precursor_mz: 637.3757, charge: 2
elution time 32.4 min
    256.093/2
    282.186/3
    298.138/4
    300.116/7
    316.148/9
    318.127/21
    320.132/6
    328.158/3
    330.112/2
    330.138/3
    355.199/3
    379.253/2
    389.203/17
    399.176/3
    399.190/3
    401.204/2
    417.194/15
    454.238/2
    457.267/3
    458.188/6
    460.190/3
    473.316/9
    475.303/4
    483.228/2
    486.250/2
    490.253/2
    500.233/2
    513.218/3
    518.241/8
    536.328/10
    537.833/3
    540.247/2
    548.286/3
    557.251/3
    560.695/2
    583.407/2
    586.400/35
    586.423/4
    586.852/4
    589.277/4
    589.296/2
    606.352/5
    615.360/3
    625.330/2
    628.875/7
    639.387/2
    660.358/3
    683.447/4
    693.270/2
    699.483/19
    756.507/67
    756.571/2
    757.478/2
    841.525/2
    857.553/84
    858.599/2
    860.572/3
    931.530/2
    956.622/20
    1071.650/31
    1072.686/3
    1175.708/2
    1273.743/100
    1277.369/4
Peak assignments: {"y3": 473.316, "y4": 586.400, "y5": 699.483, "y6": 756.507, "y7": 857.553, "y8": 956.622, "y9": 1071.650, "y9++": 536.328, "y10++": 586.852, "b3": 318.127, "b4": 417.194, "b5": 518.241, "b3-H2O": 300.116, "b4-H2O": 399.190, "b5-H2O": 500.233, "b6-H2O": 557.251, "a4": 389.203, "p": 1273.743, "int(TDV-H2O)": 298.138, "int(TDV)": 316.148}
Sequences that fit: {"TTDVTGIIK[+57.0215]LR": "moderate"}

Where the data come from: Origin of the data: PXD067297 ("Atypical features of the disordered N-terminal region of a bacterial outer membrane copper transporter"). Derived from Caulobacter vibrioides NA1000. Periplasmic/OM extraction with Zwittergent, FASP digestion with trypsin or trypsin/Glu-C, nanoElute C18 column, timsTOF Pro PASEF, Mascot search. The sample: strain: NA1000; medium: PYE. The protein sample was treated with trypsin for digestion. Spectra were acquired on timsTOF Pro.